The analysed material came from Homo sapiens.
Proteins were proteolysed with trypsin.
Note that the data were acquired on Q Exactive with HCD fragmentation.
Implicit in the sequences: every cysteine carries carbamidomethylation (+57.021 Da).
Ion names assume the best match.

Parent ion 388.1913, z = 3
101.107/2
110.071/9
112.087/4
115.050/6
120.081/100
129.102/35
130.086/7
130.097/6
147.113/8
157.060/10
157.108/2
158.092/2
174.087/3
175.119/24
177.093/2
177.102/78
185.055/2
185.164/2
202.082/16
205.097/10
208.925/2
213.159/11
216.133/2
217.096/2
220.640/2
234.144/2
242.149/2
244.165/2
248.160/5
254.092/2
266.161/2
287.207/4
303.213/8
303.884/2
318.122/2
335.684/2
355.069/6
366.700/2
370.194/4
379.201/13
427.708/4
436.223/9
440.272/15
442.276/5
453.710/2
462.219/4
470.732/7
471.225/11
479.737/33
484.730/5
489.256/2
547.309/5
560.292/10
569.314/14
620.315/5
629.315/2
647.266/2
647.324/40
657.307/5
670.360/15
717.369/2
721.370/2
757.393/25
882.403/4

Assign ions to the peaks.
120.08 [Imm-F], 177.10 [a2], 479.74 [y8^2+], 757.39 [y6], 175.12 [y1], 202.08 [internal SN], 440.27 [y3], 670.36 [y5], 569.31 [y4], 379.20 [y6^2+], 471.23 [y8-NH3^2+], 205.10 [b2], 436.22 [y7^2+], 110.07 [Imm-H], 303.21 [y2], 470.73 [y8-H2O^2+], 112.09 [Imm-R-NH3], 427.71 [y7-NH3^2+], 370.19 [y6-H2O^2+], 174.09 [internal SN-CO], 335.68 [y5^2+], 158.09 [y1-NH3], 220.64 [y3^2+], 157.11 [y1-H2O], 266.16 [internal HK], 101.11 [Imm-K]

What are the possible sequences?
GFSNSTEHKR (prob. 99%)

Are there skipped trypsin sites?
1 found, after K9.

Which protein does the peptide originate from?
Inactive tyrosine-protein kinase PEAK1 (PEAK1, Q9H792), residues 690 to 699.